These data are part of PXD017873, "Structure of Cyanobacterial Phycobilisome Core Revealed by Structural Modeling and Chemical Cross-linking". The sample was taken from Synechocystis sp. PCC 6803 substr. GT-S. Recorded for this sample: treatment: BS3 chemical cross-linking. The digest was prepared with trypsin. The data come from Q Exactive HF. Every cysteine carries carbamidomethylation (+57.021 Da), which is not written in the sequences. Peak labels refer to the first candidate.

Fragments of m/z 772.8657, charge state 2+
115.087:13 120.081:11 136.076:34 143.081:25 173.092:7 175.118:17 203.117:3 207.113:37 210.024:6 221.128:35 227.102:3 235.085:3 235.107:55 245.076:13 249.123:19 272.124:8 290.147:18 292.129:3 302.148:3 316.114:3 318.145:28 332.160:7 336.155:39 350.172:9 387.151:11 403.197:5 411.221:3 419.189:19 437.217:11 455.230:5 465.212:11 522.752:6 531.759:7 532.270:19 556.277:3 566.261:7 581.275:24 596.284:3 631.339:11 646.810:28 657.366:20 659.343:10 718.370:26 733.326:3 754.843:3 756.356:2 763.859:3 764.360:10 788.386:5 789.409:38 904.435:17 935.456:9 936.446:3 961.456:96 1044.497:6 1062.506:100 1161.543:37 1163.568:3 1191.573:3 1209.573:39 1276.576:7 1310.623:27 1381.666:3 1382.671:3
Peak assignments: y1 175.118 | y2 290.147 | y3 419.189 | y4 532.270 | y5 631.339 | y6 718.370 | y7 789.409 | y8 904.435 | y9 961.456 | y10 1062.506 | y10²⁺ 531.759 | y11 1209.573 | y12 1310.623 | y13 1381.666 | b2 235.107 | b3 336.155 | y10-H2O 1044.497 | y10-H2O²⁺ 522.752 | y11-H2O 1191.573 | y11-H2O²⁺ 596.284 | y12-H2O²⁺ 646.810 | b3-H2O 318.145 | b4-H2O 465.212 | b5-H2O 566.261 | a2 207.113 | precursor-H2O²⁺ 763.859 | precursor-NH3²⁺ 764.360 | int AT 173.092 | int TF-CO 221.128 | int ED 245.076 | int TF 249.123 | int TFT-H2O 332.160 | int TFT 350.172 | Imm-F 120.081 | Imm-Y 136.076 | y13 isotope 1382.671
Putative peptide: YATFTGDASVLEDR, 99%
Modifications: none
Formula: C67H101N17O25
Precursor mass error: +0.9 ppm
Explained intensity: 78%
Bonds covered: 13 of 13
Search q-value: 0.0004
Species: Synechocystis sp.
Neutral mass: 1543.717 Da